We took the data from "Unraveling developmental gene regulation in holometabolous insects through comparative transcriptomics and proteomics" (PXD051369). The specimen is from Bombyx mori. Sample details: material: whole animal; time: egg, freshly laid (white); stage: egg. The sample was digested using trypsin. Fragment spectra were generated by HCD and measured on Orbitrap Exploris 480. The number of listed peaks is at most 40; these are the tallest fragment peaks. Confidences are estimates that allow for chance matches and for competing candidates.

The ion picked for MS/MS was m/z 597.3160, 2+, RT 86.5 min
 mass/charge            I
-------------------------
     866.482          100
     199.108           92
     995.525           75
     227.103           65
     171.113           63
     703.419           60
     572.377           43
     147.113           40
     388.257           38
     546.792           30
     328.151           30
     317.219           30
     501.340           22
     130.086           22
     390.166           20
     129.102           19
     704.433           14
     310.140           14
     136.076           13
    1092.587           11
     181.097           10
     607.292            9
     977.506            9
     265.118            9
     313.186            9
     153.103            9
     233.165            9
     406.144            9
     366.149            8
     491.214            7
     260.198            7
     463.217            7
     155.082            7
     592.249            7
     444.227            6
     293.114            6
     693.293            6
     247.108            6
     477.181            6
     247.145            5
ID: TPEYMALAGIK
P(correct): 99%
Close rivals: none found
Modifications: none
Chemical formula: C54H88N12O16S
Calculated monoisotopic mass: 1192.6162 Da
Mass error: +1.0 ppm
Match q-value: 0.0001
Organism: Bombyx mori
Peak identities: {"y1-H2O": 129.102, "y1-NH3": 130.086, "imm(Y)": 136.076, "y1": 147.113, "a2": 171.113, "b2-H2O": 181.097, "b2": 199.108, "PE internal": 227.103, "y2": 260.198, "EY-CO internal": 265.118, "EY internal": 293.114, "b3-H2O": 310.140, "ALAG internal": 313.186, "y3": 317.219, "b3": 328.151, "YMA internal": 366.149, "y4": 388.257, "PEY internal": 390.166, "a4": 463.217, "b4": 491.214, "y5": 501.340, "y10^2": 546.792, "y6": 572.377, "b6": 693.293, "y7": 703.419, "y8": 866.482, "y9-H2O": 977.506, "y9": 995.525, "y10": 1092.587}